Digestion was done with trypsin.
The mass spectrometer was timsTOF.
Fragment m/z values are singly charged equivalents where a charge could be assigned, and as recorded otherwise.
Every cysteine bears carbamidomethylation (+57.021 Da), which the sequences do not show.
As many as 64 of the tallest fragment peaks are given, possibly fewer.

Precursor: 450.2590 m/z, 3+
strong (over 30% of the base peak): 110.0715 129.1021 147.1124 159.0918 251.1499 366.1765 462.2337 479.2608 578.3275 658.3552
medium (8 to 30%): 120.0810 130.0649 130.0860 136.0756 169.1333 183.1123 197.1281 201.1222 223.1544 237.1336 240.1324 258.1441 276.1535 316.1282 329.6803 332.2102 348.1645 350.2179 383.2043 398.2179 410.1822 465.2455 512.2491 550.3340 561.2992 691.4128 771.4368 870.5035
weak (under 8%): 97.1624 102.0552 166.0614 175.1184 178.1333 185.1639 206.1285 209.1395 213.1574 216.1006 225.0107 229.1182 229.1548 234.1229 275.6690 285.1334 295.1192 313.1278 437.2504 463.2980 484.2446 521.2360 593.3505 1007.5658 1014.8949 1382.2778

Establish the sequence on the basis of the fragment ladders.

From precursor m/z 450.2590 and charge 3+, the neutral mass comes to 1347.755 Da.

Here is the y series, read from the C-terminus and starting from water plus a proton (19.018):
y1 147.1124: +128.0946 = K
y2 276.1535: +129.0411 = E
y3 462.2337: +186.0802 = W
y4 561.2992: +99.0655 = V
y5 658.3552: +97.0560 = P
y6 771.4368: +113.0816 = L/I
y7 870.5035: +99.0667 = V
y8 1007.5658: +137.0623 = H
Interval from the last y ion to the full peptide (MH+): 341.20 = an open gap

b fragments, read from the N-terminus, starting with one proton (1.007):
b2 229.1182: +228.1109 = maybe D + L/I, or E + V, or M + P; order not shown
b4 479.2608: +250.1426 = maybe H + L/I; order not shown
b5 578.3275: +99.0667 = V
b6 691.4128: +113.0853 = L/I

Joining the ladders at b 229.1182 and y 1007.5658: 113.09 = L/I

Reading, N- to C-terminus: <228.1109>LHVLPVWEK (unresolved stretches are given as masses). Read L as L or I.

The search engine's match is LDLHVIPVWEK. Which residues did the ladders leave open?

Gap 228.1109 -> LD (228.111)
Its calculated mass is 1347.755 Da, and the precursor gives 1347.755.

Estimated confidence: very high
What each peak is:
mz,ion
658.3552,y5+
110.0715,imm(H)
578.3275,b5+
462.2337,y3+
479.2608,b4+
366.1765,DLH internal
147.1124,y1+
159.0918,imm(W)
251.1499,LH internal
129.1021,y1-H2O+
197.1281,PV internal
276.1535,y2+
465.2455,DLHV internal
130.0860,y1-NH3+
169.1333,PV-CO internal
258.1441,y2-H2O+
350.2179,LHV internal
201.1222,a2+
550.3340,a5+
561.2992,y4+
870.5035,y7+
512.2491,PVWE internal
237.1336,HV internal
771.4368,y6+
240.1324,b4++
329.6803,y5++
383.2043,PVW internal
316.1282,WE internal
223.1544,LH-CO internal
691.4128,b6+
209.1395,HV-CO internal
1007.5658,y8+
102.0552,imm(E)
463.2980,LHVI internal
185.1639,VI-CO internal
229.1182,b2+
213.1574,VI internal